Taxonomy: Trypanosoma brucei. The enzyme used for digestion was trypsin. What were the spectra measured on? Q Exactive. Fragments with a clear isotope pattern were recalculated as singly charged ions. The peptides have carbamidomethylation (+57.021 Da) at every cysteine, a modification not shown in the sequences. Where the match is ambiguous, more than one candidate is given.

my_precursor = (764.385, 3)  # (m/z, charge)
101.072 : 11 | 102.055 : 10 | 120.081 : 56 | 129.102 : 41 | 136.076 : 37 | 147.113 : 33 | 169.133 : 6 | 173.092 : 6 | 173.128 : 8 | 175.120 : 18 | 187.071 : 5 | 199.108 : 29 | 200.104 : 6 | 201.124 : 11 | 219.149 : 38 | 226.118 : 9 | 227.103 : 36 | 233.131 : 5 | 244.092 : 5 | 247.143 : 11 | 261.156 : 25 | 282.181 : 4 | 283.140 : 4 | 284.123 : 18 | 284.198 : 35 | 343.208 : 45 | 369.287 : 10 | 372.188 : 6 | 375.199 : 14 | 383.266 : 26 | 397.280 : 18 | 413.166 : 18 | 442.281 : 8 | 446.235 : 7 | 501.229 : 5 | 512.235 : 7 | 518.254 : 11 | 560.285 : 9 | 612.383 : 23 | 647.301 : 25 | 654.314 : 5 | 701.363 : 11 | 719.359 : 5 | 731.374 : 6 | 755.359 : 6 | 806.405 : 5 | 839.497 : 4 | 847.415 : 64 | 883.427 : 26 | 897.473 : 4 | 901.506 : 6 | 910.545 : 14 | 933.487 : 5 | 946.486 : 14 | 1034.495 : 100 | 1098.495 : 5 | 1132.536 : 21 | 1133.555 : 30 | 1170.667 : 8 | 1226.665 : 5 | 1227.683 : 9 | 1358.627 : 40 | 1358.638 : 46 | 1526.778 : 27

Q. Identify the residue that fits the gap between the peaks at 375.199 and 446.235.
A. Observed 71.036, residue mass 71.037, matched to alanine (A).

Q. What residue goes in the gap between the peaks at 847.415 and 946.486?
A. Gap: 99.071 | Match: valine (V) | Residue mass: 99.068

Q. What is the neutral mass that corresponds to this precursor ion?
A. 2290.133 Da = 3 × (m/z − 1.00728).

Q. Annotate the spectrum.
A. 101.072 = Imm-Q | 102.055 = Imm-E | 120.081 = Imm-F | 129.102 = y(1)-H2O | 147.113 = y(1) | 219.149 = a(2) | 247.143 = b(2) | 261.156 = y(2) | 284.123 = PEG internal | 372.188 = y(3)-H2O | 375.199 = b(3) | 413.166 = PEGE internal | 446.235 = b(4) | 501.229 = y(4)-NH3 | 512.235 = PEGEV internal | 518.254 = y(4) | 647.301 = y(5) | 701.363 = b(7)-H2O | 719.359 = b(7) | 847.415 = y(7) | 933.487 = b(9) | 946.486 = y(8) | 1132.536 = y(10) | 1358.638 = y(12)

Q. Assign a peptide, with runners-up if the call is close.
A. FVQATTALTPEGEVSLEQENK (0.99)